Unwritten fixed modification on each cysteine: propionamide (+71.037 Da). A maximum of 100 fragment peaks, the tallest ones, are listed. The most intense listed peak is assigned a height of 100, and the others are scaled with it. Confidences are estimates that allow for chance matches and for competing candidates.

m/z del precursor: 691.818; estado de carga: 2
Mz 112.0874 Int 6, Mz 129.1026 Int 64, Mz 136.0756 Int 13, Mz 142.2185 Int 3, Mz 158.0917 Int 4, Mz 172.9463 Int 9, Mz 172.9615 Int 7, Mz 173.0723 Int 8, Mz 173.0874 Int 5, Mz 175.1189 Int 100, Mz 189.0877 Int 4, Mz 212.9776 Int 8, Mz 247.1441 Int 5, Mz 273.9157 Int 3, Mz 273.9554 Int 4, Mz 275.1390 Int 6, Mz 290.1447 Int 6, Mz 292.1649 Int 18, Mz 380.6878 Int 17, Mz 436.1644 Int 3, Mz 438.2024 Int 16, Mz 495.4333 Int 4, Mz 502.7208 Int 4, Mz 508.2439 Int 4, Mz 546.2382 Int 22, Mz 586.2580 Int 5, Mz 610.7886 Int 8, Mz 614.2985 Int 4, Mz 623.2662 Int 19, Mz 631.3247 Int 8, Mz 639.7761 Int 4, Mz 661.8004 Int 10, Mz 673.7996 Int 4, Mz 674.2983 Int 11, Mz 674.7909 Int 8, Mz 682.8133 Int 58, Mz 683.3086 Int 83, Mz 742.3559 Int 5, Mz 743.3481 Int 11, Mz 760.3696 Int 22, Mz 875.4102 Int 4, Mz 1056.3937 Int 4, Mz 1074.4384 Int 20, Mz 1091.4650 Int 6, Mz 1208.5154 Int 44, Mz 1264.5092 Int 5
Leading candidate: YKSEDEANRDR (high)
Mods: none; Formula: C55H87N19O23; Cleavages seen: 7 of 10; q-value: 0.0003; Taxon: Bos taurus; Observed mass: 1381.621 Da; Order not fixed by the main ion series: Y1-K2, A7-R9
Interpreted peaks:
112.0874	immonium R-NH3
136.0756	immonium Y
158.0917	y1-NH3
175.1189	y1
275.1390	b2-NH3
290.1447	y2
292.1649	b2
380.6878	y6^2
438.2024	y7^2
502.7208	y8^2
508.2439	b4
546.2382	y9^2
614.2985	y5-NH3
623.2662	b5
631.3247	y5
682.8133	parent-H2O^2
683.3086	parent-NH3^2
742.3559	y6-H2O
743.3481	y6-NH3
760.3696	y6
1074.4384	y9-NH3
1091.4650	y9
1208.5154	b10

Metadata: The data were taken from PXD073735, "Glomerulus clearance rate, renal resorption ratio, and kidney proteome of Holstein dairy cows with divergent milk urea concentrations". The sample material stems from Bos taurus. Experimental condition: strain: German Holstein; material: kidney cortex and medulla; medium: total mixed ration, 15% crude protein. Protein cleavage by trypsin. Instrument = Q Exactive HF.